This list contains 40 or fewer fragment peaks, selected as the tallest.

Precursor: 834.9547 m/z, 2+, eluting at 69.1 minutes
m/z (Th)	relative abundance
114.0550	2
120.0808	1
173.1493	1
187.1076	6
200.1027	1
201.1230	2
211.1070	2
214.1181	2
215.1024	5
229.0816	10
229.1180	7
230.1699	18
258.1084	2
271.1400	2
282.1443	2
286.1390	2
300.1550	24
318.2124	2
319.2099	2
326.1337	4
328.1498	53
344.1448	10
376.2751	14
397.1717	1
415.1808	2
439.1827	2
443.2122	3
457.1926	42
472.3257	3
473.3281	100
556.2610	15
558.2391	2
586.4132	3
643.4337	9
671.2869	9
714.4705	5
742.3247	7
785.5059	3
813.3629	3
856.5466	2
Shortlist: {"[Acetyl]-ADVEVDAAAAAGIPK[TMT6plex]": "99%"}
Modifications: acetylation on the N-terminus and a TMT 6/10/11-plex tag on K15 | Formula: C70[13C]4H122N17[15N]O25 | Precursor mass error: +0.9 ppm | Bond coverage: 14 of 14 | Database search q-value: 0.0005 | From protein: 40S ribosomal protein S15a (KIW84_070294, A0A9D4VFY4) | Measured neutral mass: 1667.895 Da
Interpreted peaks: 376.2751: y1, 473.3281: y2, 586.4132: y3, 643.4337: y4, 714.4705: y5, 785.5059: y6, 856.5466: y7, 114.0550: b1, 229.0816: b2, 328.1498: b3, 457.1926: b4, 556.2610: b5, 671.2869: b6, 742.3247: b7, 813.3629: b8, 439.1827: b4-H2O, 300.1550: a3, 187.1076: int. DV-CO, 200.1027: int. AAG, 201.1230: int. VE-CO, 211.1070: int. VE-H2O, 214.1181: int. AAA, 215.1024: int. DV, 229.1180: int. VE, 258.1084: int. DAA, 271.1400: int. AAAG, 286.1390: int. VDA, 326.1337: int. DVE-H2O, 344.1448: int. DVE, 415.1808: int. EVDA, 443.2122: int. DVEV, 230.1699: whole tag

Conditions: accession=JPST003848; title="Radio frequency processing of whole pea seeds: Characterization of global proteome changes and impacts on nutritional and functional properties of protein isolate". Species: Lathyrus oleraceus subsp. oleraceus. Conditions of this sample: material: seed protein isolate. Enzyme used for proteolysis: trypsin. MS2 spectra: HCD, acquired on Q Exactive.